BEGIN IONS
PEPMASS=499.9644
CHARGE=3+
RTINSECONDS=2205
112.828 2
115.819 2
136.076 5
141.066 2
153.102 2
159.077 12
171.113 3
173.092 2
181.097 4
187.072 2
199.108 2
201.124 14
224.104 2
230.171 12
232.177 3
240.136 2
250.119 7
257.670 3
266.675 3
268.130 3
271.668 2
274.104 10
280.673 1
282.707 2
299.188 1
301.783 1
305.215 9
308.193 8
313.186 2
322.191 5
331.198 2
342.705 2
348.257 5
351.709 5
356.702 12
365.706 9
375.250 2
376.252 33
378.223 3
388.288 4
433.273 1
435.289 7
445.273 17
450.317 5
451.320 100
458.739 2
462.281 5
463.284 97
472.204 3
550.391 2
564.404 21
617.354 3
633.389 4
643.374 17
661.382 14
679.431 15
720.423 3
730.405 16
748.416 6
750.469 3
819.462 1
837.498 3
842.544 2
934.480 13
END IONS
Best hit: (tmtpro)-ASPTSADIK(tmtpro) (0.99)
Modifications: a TMTpro tag on the N-terminus and a TMTpro tag on K9; Chemical formula: C53[13C]14H114N12[15N]4O21; Calculated mass: 1496.8696 Da; Precursor mass error: +1.2 ppm; Intensity explained: 75%; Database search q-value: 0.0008; Observed mass: 1496.871 Da; Residues the ladder does not order: P3-T4
Fragment annotation: 451.320 y1 +K(tmtpro), 564.404 y2 +I, 282.707 y2²⁺, 679.431 y3 +D, 750.469 y4 +A, 837.498 y5 +S, 376.252 b1 +(tmtpro)-A, 463.284 b2 +S, 661.382 b4 +PT, 748.416 b5 +S, 819.462 b6 +A, 934.480 b7 +D, 445.273 b2-H2O, 643.374 b4-H2O, 730.405 b5-H2O, 348.257 a1, 435.289 a2, 633.389 a4, 720.423 a5, 141.066 internal-SA-H2O, 159.077 internal-SA, 171.113 internal-PT-CO, 181.097 internal-PT-H2O, 187.072 internal-AD, 199.108 internal-PT, 274.104 internal-SAD, 472.204 internal-PTSAD, 305.215 cleaved tag

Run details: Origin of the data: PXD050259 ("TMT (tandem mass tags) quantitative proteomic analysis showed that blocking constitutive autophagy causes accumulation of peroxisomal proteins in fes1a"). Sample species: Arabidopsis thaliana. Sample details: material: seedlings; medium: MS solid medium. Proteins were cut into peptides with trypsin. These are HCD spectra acquired on Q Exactive HF.